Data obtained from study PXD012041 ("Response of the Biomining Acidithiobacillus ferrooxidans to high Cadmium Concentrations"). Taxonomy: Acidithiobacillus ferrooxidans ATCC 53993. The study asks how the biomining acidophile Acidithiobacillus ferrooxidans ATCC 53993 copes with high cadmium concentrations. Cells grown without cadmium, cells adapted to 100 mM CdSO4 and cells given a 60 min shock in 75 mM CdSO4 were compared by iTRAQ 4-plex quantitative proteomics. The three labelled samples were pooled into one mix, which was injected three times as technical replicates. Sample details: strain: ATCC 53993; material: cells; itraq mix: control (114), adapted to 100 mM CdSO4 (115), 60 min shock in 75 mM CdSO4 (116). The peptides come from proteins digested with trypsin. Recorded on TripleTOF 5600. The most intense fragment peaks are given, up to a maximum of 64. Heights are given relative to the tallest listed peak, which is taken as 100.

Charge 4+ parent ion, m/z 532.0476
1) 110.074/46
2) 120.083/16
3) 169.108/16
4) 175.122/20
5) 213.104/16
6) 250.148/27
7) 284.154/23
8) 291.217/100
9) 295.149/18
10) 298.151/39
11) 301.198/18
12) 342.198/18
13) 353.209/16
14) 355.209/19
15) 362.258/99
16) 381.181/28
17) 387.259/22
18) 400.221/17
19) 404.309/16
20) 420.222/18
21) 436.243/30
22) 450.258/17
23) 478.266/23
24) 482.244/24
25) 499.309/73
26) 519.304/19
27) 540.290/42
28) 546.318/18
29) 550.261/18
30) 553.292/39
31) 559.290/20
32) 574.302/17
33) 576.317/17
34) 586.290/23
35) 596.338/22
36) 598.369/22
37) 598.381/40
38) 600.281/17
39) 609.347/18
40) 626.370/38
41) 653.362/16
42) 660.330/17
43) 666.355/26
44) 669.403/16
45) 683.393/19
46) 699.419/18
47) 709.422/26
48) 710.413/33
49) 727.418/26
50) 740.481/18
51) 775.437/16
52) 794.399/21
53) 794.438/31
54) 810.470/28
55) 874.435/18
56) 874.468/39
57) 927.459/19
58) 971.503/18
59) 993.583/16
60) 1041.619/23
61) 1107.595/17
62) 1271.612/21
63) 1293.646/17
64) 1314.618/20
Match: (itraq4)-RVPETM(ox)PAETLAAVHAK(itraq4)
Est. probability: 99%
Molecular formula: C87[13C]6H157N25[15N]2O27S
Error: +0.4 ppm
Bonds covered: 9 of 16
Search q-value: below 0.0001
From protein: NAD(P)H dehydrogenase (quinone) (Lferr_0620, B5EMU4)
Protein positions: 38-54
Order not fixed by the main ion series: R1-E4, A8-E9, T10-A13
Assigned peaks:
imm(H)	110.074
y1	291.217
b5-H2O++	355.209
y2	362.258
y3	499.309
b9++	586.290
y4	598.381
b4-NH3	609.347
b4	626.370
a5	699.419
b5-H2O	709.422
b5	727.418
b6	874.468
b7	971.503